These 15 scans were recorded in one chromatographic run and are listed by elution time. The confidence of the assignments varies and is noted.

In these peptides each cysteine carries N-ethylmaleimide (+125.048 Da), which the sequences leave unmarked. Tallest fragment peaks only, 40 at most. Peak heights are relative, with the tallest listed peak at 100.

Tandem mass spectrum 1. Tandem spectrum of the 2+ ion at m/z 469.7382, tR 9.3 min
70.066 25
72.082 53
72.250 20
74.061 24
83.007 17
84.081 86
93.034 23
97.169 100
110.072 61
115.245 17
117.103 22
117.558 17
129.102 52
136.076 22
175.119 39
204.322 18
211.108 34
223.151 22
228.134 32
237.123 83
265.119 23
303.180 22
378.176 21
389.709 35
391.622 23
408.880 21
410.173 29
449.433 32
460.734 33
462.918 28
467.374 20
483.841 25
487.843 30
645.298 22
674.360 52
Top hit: none found

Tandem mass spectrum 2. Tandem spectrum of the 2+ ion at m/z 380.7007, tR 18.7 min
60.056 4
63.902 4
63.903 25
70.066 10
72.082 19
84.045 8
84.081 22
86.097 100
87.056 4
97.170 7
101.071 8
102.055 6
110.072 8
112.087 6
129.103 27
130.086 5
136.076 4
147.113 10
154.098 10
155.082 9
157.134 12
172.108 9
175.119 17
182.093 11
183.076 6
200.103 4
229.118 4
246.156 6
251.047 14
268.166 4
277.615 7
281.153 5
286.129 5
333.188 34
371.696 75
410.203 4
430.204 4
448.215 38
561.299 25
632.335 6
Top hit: QALDSAR 98%
Mods: none
Calculated mass: 759.3875 Da
Mass error: -0.9 ppm
Residues whose order the peaks leave open: none
Ion assignments: {"84.045": "imm Q-17", "86.097": "imm L/I", "101.071": "a(1)", "112.087": "imm R-17", "172.108": "a(2)", "175.119": "y(1)", "182.093": "b(2)-18", "183.076": "b(2)-17", "200.103": "b(2)", "229.118": "int(LD)", "246.156": "y(2)", "281.153": "y(5)^2+", "333.188": "y(3)", "371.696": "precursor-18^2+", "410.203": "b(4)-18", "430.204": "y(4)-18", "448.215": "y(4)", "561.299": "y(5)", "632.335": "y(6)"}

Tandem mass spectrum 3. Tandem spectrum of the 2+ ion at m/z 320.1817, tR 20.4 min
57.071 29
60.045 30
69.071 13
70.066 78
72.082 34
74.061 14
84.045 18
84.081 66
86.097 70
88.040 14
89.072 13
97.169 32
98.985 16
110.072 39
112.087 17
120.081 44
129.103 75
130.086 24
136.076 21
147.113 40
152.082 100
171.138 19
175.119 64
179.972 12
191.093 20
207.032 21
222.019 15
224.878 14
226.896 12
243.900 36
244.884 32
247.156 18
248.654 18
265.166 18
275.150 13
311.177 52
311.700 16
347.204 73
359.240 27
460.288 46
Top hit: no peptide assigned

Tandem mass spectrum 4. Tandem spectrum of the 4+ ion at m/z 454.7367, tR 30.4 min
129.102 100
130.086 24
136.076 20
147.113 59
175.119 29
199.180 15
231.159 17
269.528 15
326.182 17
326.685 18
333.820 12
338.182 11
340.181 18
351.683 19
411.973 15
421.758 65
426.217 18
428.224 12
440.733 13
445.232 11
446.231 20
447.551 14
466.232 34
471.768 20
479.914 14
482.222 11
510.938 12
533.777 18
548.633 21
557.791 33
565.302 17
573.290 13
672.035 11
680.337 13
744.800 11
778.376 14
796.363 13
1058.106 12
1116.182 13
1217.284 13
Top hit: GDLKQHAVQHHVSMTK 95%
Mods: none
Calculated mass: 1814.9210 Da
Mass error: -1.8 ppm
Species: Drosophila melanogaster
Residues whose order the peaks leave open: G1-D2, K4-H6, V8-H10, M14-T15
Ion assignments: {"129.102": "y(1)-18", "130.086": "y(1)-17", "147.113": "y(1)", "340.181": "b(6)^2+", "351.683": "y(6)^2+", "466.232": "y(4)", "479.914": "b(13)^3+", "510.938": "y(13)^3+", "533.777": "y(9)^2+", "548.633": "y(14)^3+", "557.791": "b(10)^2+", "565.302": "y(5)"}

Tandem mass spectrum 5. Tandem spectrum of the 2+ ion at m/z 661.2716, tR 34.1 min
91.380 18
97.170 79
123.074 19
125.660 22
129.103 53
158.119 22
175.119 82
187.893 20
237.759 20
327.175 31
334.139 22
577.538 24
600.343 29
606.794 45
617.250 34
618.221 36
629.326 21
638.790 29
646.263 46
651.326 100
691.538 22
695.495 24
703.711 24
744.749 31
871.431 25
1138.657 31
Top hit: unassigned

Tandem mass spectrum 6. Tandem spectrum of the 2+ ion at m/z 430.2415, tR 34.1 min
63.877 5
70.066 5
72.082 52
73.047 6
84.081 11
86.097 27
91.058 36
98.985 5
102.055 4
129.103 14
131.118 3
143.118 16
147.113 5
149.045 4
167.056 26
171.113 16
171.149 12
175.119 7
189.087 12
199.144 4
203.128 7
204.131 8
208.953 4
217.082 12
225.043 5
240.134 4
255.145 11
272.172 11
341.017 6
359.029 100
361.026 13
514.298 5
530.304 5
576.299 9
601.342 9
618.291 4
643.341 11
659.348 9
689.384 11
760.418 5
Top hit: GLLSQWR 35% / another sequence or form 65%
Ion assignments: {"86.097": "imm L/I", "143.118": "a(2)", "171.113": "b(2)", "175.119": "y(1)", "576.299": "y(4)", "689.384": "y(5)"}

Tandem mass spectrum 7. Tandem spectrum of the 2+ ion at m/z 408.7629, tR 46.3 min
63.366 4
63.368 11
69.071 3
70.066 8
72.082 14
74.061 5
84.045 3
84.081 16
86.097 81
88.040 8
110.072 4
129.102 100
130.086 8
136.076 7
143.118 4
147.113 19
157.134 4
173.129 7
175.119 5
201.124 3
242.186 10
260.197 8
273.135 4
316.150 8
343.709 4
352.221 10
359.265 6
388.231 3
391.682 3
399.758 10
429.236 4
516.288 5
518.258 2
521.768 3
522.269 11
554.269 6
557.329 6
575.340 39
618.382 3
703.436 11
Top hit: LKTDVLK 80% / another sequence or form 20%
Ion assignments: {"72.082": "imm V", "74.061": "imm T", "84.081": "imm K-17", "86.097": "imm L/I", "88.040": "imm D", "129.102": "y(1)-18", "130.086": "y(1)-17", "147.113": "y(1)", "242.186": "b(2)", "260.197": "y(2)", "316.150": "int(TDV)", "343.709": "y(6)-17^2+", "352.221": "y(6)^2+", "359.265": "y(3)", "399.758": "precursor-18^2+", "429.236": "int(TDVL)", "557.329": "b(5)", "575.340": "y(5)", "703.436": "y(6)"}

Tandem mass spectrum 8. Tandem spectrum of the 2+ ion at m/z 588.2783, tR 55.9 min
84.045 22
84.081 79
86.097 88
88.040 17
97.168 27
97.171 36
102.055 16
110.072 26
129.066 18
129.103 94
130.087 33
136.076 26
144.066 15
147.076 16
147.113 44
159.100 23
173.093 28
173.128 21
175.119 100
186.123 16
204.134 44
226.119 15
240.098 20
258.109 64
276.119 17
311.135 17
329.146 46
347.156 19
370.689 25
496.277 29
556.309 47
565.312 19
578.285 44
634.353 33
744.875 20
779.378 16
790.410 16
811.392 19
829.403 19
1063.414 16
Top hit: unassigned

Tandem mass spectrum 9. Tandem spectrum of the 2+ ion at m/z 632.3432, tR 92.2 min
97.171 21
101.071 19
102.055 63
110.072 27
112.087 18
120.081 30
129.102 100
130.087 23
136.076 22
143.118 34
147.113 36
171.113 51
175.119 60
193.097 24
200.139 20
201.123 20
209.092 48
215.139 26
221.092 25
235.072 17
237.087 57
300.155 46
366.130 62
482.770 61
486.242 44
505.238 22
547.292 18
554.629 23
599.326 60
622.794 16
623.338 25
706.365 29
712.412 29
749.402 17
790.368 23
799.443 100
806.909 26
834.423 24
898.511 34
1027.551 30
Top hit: unassigned

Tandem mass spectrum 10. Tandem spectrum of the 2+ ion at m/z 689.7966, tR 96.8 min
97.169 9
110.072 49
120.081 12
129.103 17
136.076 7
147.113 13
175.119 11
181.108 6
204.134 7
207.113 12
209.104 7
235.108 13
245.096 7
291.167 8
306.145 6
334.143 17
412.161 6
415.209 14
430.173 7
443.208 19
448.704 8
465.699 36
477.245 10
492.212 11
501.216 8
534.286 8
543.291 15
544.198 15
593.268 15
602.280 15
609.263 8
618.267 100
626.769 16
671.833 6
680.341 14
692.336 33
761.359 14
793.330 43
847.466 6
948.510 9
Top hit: unassigned

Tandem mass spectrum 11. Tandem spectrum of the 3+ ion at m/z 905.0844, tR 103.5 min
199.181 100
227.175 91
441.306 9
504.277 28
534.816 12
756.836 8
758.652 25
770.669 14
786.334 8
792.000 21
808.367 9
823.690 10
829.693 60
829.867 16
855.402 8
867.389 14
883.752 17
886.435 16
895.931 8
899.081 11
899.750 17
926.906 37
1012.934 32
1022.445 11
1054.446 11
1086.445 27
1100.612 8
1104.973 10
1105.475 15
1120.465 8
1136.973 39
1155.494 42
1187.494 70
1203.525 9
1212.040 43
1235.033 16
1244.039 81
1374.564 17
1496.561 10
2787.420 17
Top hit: unassigned

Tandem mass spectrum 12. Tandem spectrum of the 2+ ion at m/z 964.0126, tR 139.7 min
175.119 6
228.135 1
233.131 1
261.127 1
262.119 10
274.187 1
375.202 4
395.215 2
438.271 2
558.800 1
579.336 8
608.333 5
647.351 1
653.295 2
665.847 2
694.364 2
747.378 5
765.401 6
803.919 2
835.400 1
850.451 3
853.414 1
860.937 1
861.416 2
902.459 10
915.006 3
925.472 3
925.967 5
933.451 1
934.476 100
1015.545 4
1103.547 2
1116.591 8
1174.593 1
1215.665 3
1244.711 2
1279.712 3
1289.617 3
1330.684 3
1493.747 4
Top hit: unidentified

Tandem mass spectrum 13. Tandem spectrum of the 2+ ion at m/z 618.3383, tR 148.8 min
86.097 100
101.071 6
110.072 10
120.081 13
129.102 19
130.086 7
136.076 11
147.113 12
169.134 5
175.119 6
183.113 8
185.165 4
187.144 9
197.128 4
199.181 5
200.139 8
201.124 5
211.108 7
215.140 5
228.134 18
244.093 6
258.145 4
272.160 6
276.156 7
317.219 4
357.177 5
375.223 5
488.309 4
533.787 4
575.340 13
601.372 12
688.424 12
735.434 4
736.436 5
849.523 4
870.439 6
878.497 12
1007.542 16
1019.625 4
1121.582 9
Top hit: no reliable match

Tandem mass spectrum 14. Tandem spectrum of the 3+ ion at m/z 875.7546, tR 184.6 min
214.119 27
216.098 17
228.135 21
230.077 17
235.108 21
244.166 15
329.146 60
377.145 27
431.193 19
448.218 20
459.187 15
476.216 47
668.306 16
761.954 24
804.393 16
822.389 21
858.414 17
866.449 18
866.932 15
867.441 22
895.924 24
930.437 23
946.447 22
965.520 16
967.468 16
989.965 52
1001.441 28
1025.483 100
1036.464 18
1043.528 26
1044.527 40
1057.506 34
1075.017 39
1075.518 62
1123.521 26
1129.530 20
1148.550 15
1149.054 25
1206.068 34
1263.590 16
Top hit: unassigned

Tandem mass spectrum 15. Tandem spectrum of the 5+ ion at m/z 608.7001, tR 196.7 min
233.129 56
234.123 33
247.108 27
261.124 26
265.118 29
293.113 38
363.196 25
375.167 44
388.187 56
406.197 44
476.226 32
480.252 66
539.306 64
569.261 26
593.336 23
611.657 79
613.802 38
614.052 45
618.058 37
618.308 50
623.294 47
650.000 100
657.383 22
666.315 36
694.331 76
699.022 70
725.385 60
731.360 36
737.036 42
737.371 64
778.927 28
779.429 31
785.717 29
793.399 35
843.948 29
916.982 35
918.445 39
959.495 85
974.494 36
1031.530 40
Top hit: unassigned

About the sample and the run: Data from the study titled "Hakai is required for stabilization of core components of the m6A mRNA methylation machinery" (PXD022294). The sample was sourced from Drosophila melanogaster. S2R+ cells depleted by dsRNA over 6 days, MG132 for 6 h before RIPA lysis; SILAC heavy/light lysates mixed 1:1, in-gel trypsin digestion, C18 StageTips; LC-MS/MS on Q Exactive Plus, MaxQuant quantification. Experimental condition: strain: S2R+; material: cells; genotype: control knockdown (lacZ dsRNA). The digesting enzyme was trypsin. Acquisition details: instrument Q Exactive Plus, fragmentation HCD.